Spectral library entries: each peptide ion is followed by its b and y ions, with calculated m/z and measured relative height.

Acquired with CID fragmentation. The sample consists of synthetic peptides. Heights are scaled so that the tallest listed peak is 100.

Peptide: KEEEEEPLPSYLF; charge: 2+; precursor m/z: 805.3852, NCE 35
258.145 1 b_2
279.170 8 y_2
387.187 2 b_3
436.188 1 b_7^2
442.234 2 y_3
516.230 3 b_4
529.266 2 y_4
541.256 4 b_9^2
584.772 3 b_10^2
626.318 64 y_5
645.273 13 b_5
666.304 39 b_11^2
722.846 100 b_12^2
739.403 10 y_6
774.315 40 b_6
836.455 29 y_7
871.368 1 b_7
965.498 8 y_8
984.452 72 b_8
1081.505 3 b_9
1094.540 2 y_9
1168.537 7 b_10
1223.583 2 y_10
1331.600 23 b_11
1352.626 4 y_11
1444.684 2 b_12

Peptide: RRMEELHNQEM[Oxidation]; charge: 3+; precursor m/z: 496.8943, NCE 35
166.053 15 y_1
287.150 2 b_4^2
295.096 6 y_2
337.632 2 y_5^2
351.671 8 b_5^2
394.174 1 y_6^2
408.213 8 b_6^2
423.154 5 y_3
444.250 1 b_3
458.695 2 y_7^2
476.743 75 b_7^2
533.764 40 b_8^2
537.197 10 y_4
597.793 77 b_9^2
662.315 100 b_10^2
674.256 2 y_5

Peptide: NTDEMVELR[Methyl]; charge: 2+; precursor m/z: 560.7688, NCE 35
189.135 7 y_1
216.098 28 b_2
302.219 17 y_2
331.125 5 b_3
431.261 54 y_3
453.223 5 y_7^2
460.167 21 b_4
503.747 17 y_8^2
530.330 56 y_4
591.208 19 b_5
661.370 42 y_5
690.276 23 b_6
790.413 34 y_6
819.319 8 b_7
905.440 100 y_7
932.403 7 b_8
1006.487 1 y_8

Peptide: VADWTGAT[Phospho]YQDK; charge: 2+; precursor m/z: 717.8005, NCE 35
262.140 2 y_2
390.198 1 y_3
472.219 2 b_4
553.262 2 y_4
573.267 2 b_5
575.234 1 y_9^2
632.748 2 y_10^2
668.266 100 y_11^2
701.325 3 b_7
734.276 1 y_5
862.334 5 y_7
963.382 4 y_8
1264.488 1 y_10

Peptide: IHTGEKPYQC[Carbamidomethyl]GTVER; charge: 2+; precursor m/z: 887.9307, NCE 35
251.150 3 b_2
352.198 4 b_3
425.198 2 y_7^2
538.262 9 b_5
561.299 3 y_5
619.303 4 y_10^2
666.357 12 b_6
712.335 3 y_12^2
721.330 6 y_6
763.410 51 b_7
800.875 1 b_14^2
831.389 20 y_14^2
849.388 5 y_7
926.473 2 b_8
1012.452 3 y_8
1054.532 3 b_9
1109.504 100 y_9
1214.562 1 b_10
1237.599 19 y_10
1366.642 3 y_11
1423.663 17 y_12
1471.700 1 b_13
1524.711 14 y_13
1600.742 4 b_14

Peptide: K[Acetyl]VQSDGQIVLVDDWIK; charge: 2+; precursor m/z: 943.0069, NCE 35
270.181 4 b_2
398.240 10 b_3
446.276 6 y_3
485.272 3 b_4
499.269 2 b_9^2
561.303 14 y_4
600.299 14 b_5
657.320 4 b_6
676.330 82 y_5
775.398 45 y_6
785.379 11 b_7
808.420 13 y_14^2
813.412 3 b_14^2
857.954 1 y_15^2
869.954 5 b_15^2
888.483 100 y_7
898.463 34 b_8
987.551 59 y_8
997.531 45 b_9
1100.635 30 y_9
1110.615 29 b_10
1209.684 48 b_11
1228.694 6 y_10
1285.715 36 y_11
1324.711 8 b_12
1400.742 15 y_12
1439.738 8 b_13
1487.774 33 y_13
1615.833 26 y_14
1625.817 4 b_14
1714.901 2 y_15
1738.901 6 b_15

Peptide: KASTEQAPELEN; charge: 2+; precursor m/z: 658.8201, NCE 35
262.103 3 y_2
358.682 2 b_7^2
375.187 5 y_3
388.219 4 b_4
407.209 1 b_8^2
471.730 3 b_9^2
504.230 2 y_4
517.262 13 b_5
528.272 25 b_10^2
592.793 100 b_11^2
601.283 74 y_5
645.320 20 b_6
672.320 17 y_6
716.357 89 b_7
800.378 9 y_7
813.410 5 b_8
929.421 2 y_8
942.453 25 b_9
1055.537 26 b_10
1117.501 1 y_10
1184.579 5 b_11
1188.538 1 y_11

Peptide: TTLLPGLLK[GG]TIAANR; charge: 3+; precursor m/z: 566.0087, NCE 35
175.119 4 y_1
203.103 10 b_2
272.664 1 y_5^2
289.162 3 y_2
316.187 11 b_3
360.199 13 y_3
429.271 19 b_4
431.236 50 y_4
444.257 7 y_7^2
500.799 8 y_8^2
526.324 4 b_5
544.320 14 y_5
557.341 4 y_9^2
576.853 4 b_10^2
583.345 2 b_6
585.851 2 y_10^2
633.395 6 b_11^2
634.378 100 y_11^2
645.368 11 y_6
668.914 2 b_12^2
690.920 33 y_12^2
696.429 10 b_7
704.432 6 b_13^2
747.462 100 y_13^2
761.454 2 b_14^2
797.986 4 y_14^2
809.513 4 b_8
887.506 1 y_7

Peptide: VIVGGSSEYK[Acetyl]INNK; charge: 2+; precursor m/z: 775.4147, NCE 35
261.156 4 y_2
312.228 4 b_3
369.250 3 b_4
375.199 27 y_3
426.271 2 b_5
488.283 21 y_4
513.303 4 b_6
531.777 1 b_10^2
600.335 2 b_7
619.804 7 y_11^2
658.388 18 y_5
669.338 100 y_12^2
702.362 3 b_13^2
725.880 4 y_13^2
729.378 10 b_8
821.452 23 y_6
892.441 10 b_9
950.494 11 y_7
1037.526 19 y_8
1062.547 21 b_10
1124.558 10 y_9
1175.631 37 b_11
1181.580 17 y_10
1238.601 38 y_11
1289.674 7 b_12
1337.670 19 y_12
1403.717 4 b_13

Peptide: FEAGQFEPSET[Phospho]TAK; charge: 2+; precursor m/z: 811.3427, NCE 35
277.118 19 b_2
319.198 9 y_3
348.155 19 b_3
405.177 9 b_4
407.173 3 y_7^2
471.694 7 y_8^2
500.212 7 y_4
533.235 52 b_5
545.229 1 y_9^2
609.258 8 y_10^2
629.254 7 y_5
637.769 6 y_11^2
673.287 63 y_12^2
680.304 47 b_6
716.286 48 y_6
737.809 3 y_13^2
813.339 2 y_7
906.399 5 b_8
942.382 34 y_8
993.431 6 b_9
1089.450 100 y_9
1122.474 10 b_10
1217.509 2 y_10
1274.530 27 y_11
1345.567 22 y_12
1475.573 5 b_13

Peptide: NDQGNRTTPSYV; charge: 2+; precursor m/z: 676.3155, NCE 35
230.077 1 b_2
281.150 10 y_2
358.136 2 b_3
415.157 4 b_4
465.234 86 y_4
492.728 1 b_9^2
529.200 1 b_5
536.244 4 b_10^2
561.781 11 y_10^2
566.282 9 y_5
617.776 49 b_11^2
619.294 3 y_11^2
667.330 26 y_6
685.301 5 b_6
786.349 7 b_7
823.431 2 y_7
887.397 100 b_8
937.474 1 y_8
994.495 7 y_9
1071.481 10 b_10
1122.554 1 y_10

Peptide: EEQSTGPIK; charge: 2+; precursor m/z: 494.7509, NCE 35
147.113 11 y_1
258.163 3 y_5^2
259.092 5 b_2
260.197 2 y_2
357.250 25 y_3
365.708 23 y_7^2
387.151 3 b_3
414.271 100 y_4
430.230 3 y_8^2
474.183 3 b_4
515.319 36 y_5
602.351 61 y_6
730.409 16 y_7
842.389 3 b_8